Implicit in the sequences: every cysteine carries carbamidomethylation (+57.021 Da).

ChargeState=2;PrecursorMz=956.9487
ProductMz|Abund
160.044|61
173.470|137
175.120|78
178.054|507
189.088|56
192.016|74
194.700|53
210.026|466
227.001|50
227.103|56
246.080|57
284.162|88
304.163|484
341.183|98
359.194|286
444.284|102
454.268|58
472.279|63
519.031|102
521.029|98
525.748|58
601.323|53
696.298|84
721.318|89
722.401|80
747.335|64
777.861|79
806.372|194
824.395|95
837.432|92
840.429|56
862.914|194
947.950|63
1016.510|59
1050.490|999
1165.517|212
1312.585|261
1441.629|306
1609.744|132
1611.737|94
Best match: STLGIEFDPEKNYDER [99%]
Modified residues: none | Molecular formula: C83H125N21O31 | Mass error: -1.1 ppm | Matched intensity: 70% | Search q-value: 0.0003 | From protein: Pyruvoyl-dependent arginine decarboxylase AaxB (speA, Q1PZS9) | Taxon: Kuenenia stuttgartiensis | Measured neutral mass: 1911.883 Da | Stretches of unproven order: S1-T2, P9-E10, N12-D14
Ions assigned: 175.120 y1, 189.088 b2, 227.103 int. PE, 284.162 b3-H2O, 304.163 y2, 341.183 b4-H2O, 359.194 b4, 444.284 a5, 454.268 b5-H2O, 472.279 b5, 525.748 y8++, 601.323 b6, 696.298 y5, 721.318 y11++, 747.335 int. PEKNYD, 777.861 y12++, 806.372 y13++, 824.395 y6, 862.914 y14++, 947.950 parent-H2O++, 1050.490 y8, 1165.517 y9, 1312.585 y10, 1441.629 y11, 1609.744 b14, 1611.737 y13

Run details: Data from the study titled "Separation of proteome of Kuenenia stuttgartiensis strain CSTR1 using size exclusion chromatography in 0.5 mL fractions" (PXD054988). Species of origin: Candidatus Kuenenia stuttgartensis. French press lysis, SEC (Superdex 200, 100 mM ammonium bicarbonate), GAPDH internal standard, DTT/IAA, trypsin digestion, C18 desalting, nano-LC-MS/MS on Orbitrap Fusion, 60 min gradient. Recorded for this sample: run type: fraction series; strain: CSTR1; material: cell extract; extract: size exclusion fraction F4 (0.5 mL); fraction: F4. Digestion protease: trypsin. Instrument: Orbitrap Fusion; fragmentation: HCD.